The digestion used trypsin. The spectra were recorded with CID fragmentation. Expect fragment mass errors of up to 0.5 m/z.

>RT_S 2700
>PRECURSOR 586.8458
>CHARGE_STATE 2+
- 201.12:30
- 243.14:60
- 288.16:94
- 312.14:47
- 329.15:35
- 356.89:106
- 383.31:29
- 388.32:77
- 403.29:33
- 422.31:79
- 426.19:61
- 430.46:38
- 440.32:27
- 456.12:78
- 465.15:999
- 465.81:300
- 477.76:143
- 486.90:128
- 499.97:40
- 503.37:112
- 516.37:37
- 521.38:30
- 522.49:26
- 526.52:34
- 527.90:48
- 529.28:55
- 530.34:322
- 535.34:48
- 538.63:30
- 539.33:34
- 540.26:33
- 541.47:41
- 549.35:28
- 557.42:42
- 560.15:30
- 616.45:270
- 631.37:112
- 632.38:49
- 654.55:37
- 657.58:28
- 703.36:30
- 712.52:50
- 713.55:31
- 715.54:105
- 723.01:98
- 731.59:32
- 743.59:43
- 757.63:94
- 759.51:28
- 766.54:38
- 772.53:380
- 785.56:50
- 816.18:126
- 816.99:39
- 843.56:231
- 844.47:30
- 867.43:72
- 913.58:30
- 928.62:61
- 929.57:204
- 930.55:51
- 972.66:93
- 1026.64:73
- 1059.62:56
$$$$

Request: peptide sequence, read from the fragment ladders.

Neutral mass 1171.677 Da (precursor m/z 586.8458, 2+).

Start at 19.018 (water plus a proton) and follow the y series from the C-terminus:
y 388.32: +369.30 = an unassigned stretch
y 503.37: +115.05 = D
y 616.45: +113.08 = L/I
y 715.54: +99.09 = V
y 772.53: +56.99 = G
y 843.56: +71.03 = A
y 972.66: +129.10 = E
y 1059.62: +86.96 = S
Final y -> MH+: 113.06 = L/I

b series, N-terminal residue first, counted from a proton (1.007):
b2 201.12: +200.11 = a gap consistent with A + E, or L/I + S, or T + V
b 557.42: +356.30 = an unassigned stretch
b 785.56: +228.14 = a gap consistent with D + L/I, or E + V, or M + P, or N + N
b 913.58: +128.02 = K/Q
b 1026.64: +113.06 = L/I
Subtract the last b ion from the whole peptide (MH+, less water): 128.03 = K/Q

Matched to LSEAGVLDKLK, 1171.681 Da calc. The steps do not tell L from I or K from Q, so the letters chosen there are not shown by the ladders.

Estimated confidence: 0.99
Peak annotations: 772.53 y7, 530.34 y10++, 616.45 y5, 843.56 y8, 486.90 y9++, 503.37 y4, 715.54 y6, 972.66 y9, 422.31 y8++, 388.32 y3, 1026.64 b10, 1059.62 y10, 785.56 b8, 312.14 b3-H2O, 557.42 b6, 539.33 b6-H2O, 844.47 y8 13C, 201.12 b2, 913.58 b9, 383.31 b4-H2O, 440.32 b5-H2O